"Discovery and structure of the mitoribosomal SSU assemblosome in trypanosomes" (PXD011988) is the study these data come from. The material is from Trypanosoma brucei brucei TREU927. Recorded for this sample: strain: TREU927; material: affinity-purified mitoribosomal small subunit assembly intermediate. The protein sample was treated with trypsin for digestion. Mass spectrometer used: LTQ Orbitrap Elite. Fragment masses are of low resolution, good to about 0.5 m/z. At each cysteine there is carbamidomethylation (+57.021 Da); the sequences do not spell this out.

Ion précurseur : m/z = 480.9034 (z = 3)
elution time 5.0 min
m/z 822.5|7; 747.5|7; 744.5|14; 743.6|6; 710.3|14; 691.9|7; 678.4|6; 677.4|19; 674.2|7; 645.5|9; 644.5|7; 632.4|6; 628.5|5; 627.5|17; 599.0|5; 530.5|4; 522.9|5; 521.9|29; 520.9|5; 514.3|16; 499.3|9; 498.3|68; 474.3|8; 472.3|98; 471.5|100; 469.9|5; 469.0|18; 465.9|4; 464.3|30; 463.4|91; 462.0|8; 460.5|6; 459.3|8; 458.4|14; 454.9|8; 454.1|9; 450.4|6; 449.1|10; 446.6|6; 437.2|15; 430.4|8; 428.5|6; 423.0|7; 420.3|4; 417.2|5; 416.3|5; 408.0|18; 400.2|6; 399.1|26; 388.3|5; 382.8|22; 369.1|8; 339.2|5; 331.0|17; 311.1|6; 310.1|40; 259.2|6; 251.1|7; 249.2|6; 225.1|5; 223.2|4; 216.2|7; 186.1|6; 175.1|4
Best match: RLLDEHYDHSR, probability 99%
Molecular formula: C61H93N21O20; Error: -1.5 ppm; Matched intensity: 40%; Cleavages seen: 6 of 10; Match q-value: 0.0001; From protein: Uncharacterized protein (Tb10.70.5900, Q38C50)
Fragment annotation:
175.1,y1
310.1,b7^3
339.2,y5^2
382.8,b6^2
399.1,y3
400.2,y3 iso1
408.0,y6^2
463.4,y7-18^2
498.3,b4
499.3,b4 iso1
514.3,y4
521.9,b8^2
627.5,b5
628.5,b5 iso1
677.4,y5
678.4,y5 iso1